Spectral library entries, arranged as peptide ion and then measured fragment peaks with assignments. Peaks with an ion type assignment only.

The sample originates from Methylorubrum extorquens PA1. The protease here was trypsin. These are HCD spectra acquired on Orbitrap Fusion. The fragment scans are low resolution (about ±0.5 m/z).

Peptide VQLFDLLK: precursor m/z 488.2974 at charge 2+
1) 120.1 <13.1> "Imm-F"
2) 129.2 <11.1> "y(1)-H2O"
3) 147.1 <23.7> "y(1)"
4) 200.1 <6.7> "a(2)"
5) 211.1 <38.2> "b(2)-NH3"
6) 228.1 <84.0> "b(2)"
7) 242.1 <4.7> "y(2)-H2O"
8) 260.2 <19.9> "y(2)"
9) 373.2 <20.7> "y(3)"
10) 374.3 <6.9> "y(3) 13C"
11) 429.8 <55.6> "y(7)-H2O 2+"
12) 635.4 <41.8> "y(5)"
13) 636.4 <7.8> "y(5) 13C"
14) 748.5 <100.0> "y(6)"
15) 749.5 <25.7> "y(6) 13C"
16) 859.5 <29.8> "y(7)-NH3"
17) 860.5 <6.9> "y(7)-NH3 13C"
18) 876.5 <9.5> "y(7)"
Estimated confidence: near certain

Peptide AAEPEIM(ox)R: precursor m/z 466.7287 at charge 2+
1) 115.2 <29.8> "a(2)"
2) 143.1 <100.0> "b(2)"
3) 175.1 <8.4> "y(1)"
4) 254.2 <4.8> "b(3)-H2O"
5) 272.1 <8.0> "b(3)"
6) 322.1 <9.7> "y(2)"
7) 331.2 <34.7> "y(5) 2+"
8) 435.3 <15.6> "y(3)"
9) 564.3 <7.4> "y(4)"
10) 643.3 <5.8> "y(5)-H2O"
11) 661.3 <67.4> "y(5)"
12) 662.5 <10.1> "y(5) 13C"
Estimated confidence: near certain

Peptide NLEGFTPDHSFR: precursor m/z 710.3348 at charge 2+
1) 120.2 <17.6> "Imm-F"
2) 175.1 <16.0> "y(1)"
3) 200.2 <100.0> "a(2)"
4) 379.7 <20.9> "y(6) 2+"
5) 546.2 <33.2> "y(4)"
6) 597.1 <21.6> "y(10) 2+"
7) 701.8 <30.6> "p-H2O 2+"
8) 758.5 <63.0> "y(6)"
9) 859.5 <19.4> "y(7)"
10) 860.4 <13.8> "y(7) 13C"
11) 1063.7 <38.5> "y(9)"
12) 1064.6 <15.9> "y(9) 13C"
13) 1192.6 <25.2> "y(10)"
Estimated confidence: near certain

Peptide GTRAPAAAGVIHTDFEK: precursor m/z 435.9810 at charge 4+
1) 120.1 <41.5> "Imm-F"
2) 129.1 <83.7> "y(1)-H2O"
3) 147.1 <50.3> "y(1)"
4) 242.1 <78.9> "b(5) 2+"
5) 386.1 <47.7> "b(4)"
6) 388.9 <53.6> "y(6) 2+"
7) 523.4 <96.3> "y(9) 2+"
8) 554.3 <90.5> "b(6)"
9) 558.8 <100.0> "y(10) 2+"
10) 597.4 <50.4> "a(7)"
11) 625.4 <59.6> "b(7)"
12) 639.4 <61.4> "y(5)"
13) 776.5 <83.6> "y(6)"
14) 889.5 <49.6> "y(7)"
Estimated confidence: near certain

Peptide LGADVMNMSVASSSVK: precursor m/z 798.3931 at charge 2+
1) 171.1 <100.0> "b(2)"
2) 242.1 <22.6> "b(3)"
3) 339.1 <23.6> "b(4)-H2O"
4) 357.1 <85.7> "b(4)"
5) 507.5 <41.7> "y(5)"
6) 764.5 <52.6> "y(8)"
7) 1009.5 <34.7> "y(10)"
8) 1140.6 <60.2> "y(11)"
Estimated confidence: near certain

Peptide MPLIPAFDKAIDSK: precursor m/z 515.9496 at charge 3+
1) 129.2 <21.4> "y(1)-H2O"
2) 201.1 <7.1> "a(2)"
3) 211.1 <70.0> "b(2)-H2O"
4) 216.2 <6.4> "y(2)-H2O"
5) 234.1 <54.4> "y(2)"
6) 324.2 <25.4> "b(3)-H2O"
7) 342.1 <20.9> "b(3)"
8) 455.3 <5.5> "b(4)"
9) 472.4 <44.9> "y(13) 3+"
10) 498.1 <7.0> "y(9) 2+"
11) 533.4 <10.1> "y(5)"
12) 537.6 <7.4> "y(10)-H2O 2+"
13) 546.5 <100.0> "y(10) 2+"
14) 602.8 <20.3> "y(11) 2+"
15) 661.4 <4.6> "y(6)"
16) 708.2 <6.9> "y(13) 2+"
17) 923.6 <7.3> "y(8)"
18) 1091.6 <41.2> "y(10)"
19) 1092.6 <18.2> "y(10) 13C"
Estimated confidence: near certain